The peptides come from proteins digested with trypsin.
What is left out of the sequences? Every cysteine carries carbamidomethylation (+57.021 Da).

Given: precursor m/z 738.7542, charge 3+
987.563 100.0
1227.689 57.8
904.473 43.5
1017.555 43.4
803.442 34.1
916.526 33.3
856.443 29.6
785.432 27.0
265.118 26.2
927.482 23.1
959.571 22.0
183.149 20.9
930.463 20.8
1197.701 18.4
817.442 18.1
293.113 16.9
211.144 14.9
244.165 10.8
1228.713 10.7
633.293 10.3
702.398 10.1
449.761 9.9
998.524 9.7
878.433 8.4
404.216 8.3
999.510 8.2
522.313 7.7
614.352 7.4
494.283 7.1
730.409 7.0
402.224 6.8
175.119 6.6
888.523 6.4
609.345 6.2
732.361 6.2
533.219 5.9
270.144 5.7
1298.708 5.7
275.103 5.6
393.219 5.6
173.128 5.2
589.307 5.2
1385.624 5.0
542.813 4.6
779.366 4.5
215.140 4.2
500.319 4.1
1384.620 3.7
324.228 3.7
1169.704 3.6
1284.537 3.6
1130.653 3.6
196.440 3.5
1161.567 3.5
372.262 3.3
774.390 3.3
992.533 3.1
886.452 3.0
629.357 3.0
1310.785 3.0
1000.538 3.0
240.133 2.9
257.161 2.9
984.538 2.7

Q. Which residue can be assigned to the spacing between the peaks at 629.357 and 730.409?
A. Gap 101.052: threonine (T), residue mass 101.048.

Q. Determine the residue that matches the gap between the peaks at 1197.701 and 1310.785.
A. They sit 113.084 apart, and that matches leucine or isoleucine (L/I) (residue mass 113.084).

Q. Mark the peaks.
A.
244.17	y2
372.26	y3
500.32	y4
629.36	y5
730.41	y6
817.44	y7
904.47	y8
1017.56	y9
1130.65	y10
1227.69	y11
614.35	y11(2+)
589.31	b5
702.40	b6
803.44	b7
402.22	b7(2+)
916.53	b8
987.56	b9
494.28	b9(2+)
542.81	b10(2+)
1197.70	b11
1310.79	b12
1000.54	y9-17
785.43	b7-18
393.22	b7-18(2+)
449.76	b8-18(2+)
959.57	a9
1169.70	a11
183.15	PI-28 internal
211.14	PI internal
215.14	LT internal
257.16	QK internal
324.23	PII internal

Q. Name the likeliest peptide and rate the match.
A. RPSTFLTLAPIISSTEQKPK
Est. probability: 99%
Next best: none